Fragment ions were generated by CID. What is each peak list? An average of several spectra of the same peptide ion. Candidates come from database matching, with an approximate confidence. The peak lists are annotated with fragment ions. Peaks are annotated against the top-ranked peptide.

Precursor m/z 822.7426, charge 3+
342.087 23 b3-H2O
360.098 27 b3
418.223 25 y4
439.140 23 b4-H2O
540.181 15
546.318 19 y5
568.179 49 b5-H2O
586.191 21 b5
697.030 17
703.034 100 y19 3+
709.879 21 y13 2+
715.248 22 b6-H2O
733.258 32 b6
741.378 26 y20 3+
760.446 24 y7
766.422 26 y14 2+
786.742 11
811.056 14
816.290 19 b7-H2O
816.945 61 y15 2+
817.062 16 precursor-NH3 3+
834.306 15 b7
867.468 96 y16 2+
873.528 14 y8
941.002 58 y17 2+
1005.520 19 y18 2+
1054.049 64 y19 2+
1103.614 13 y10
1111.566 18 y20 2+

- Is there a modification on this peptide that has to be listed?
  No.

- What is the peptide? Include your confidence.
  EDDPEFTTLDTVTELTIKPSSK
Certainty: 0.99